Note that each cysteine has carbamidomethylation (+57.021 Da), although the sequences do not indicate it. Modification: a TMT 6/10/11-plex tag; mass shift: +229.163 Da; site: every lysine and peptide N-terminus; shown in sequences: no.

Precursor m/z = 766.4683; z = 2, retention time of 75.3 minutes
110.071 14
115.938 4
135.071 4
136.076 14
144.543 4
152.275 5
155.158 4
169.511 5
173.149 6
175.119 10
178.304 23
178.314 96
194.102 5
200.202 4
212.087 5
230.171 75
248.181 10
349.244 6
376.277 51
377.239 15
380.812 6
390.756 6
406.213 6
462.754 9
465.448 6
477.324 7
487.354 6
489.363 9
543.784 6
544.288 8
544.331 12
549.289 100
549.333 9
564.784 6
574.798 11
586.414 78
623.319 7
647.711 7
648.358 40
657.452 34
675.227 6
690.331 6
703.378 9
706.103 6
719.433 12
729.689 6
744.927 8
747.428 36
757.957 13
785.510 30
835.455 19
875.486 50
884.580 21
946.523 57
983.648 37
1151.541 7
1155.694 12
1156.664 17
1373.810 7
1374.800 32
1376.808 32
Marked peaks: 230.171 cleaved tag; 349.244 a1; 376.277 y1; 377.239 b1; 489.363 y2; 549.289 b3; 586.414 y3; 648.358 b4; 657.452 y4; 719.433 a5; 747.428 b5; 757.957 precursor-NH3^2+; 785.510 y5; 875.486 b6; 884.580 y6; 946.523 b7; 983.648 y7; 1155.694 y9; 1156.664 b9
Top candidate: FGDVVQAPLK
Certainty: 99%
Mods: only the fixed ones | Backbone bonds with an ion: 8 of 9 | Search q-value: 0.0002 | Observed mass: 1530.922 Da | Order not shown by the fragments: G2-D3

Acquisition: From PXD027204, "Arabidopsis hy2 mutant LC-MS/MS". Sampled organism(s): Arabidopsis thaliana. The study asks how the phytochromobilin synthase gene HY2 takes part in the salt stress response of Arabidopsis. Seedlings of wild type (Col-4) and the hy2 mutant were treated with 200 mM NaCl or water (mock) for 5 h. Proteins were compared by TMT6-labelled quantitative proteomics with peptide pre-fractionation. Seedlings lysed in urea/SDS buffer, FASP digestion, TMT6 labelling, offline pre-fractionation on Ultimate 3000, nano-LC-MS/MS on Orbitrap Fusion Lumos with EASY-nLC; Proteome Discoverer 2.1 and Scaffold Q+. Sample details: strain: Col-4; material: seedlings; genotype: wild type; medium: half-strength Murashige and Skoog, 1% sucrose, agar; fraction: 5. The protease here was trypsin. Data were collected with HCD fragmentation on Orbitrap Fusion Lumos.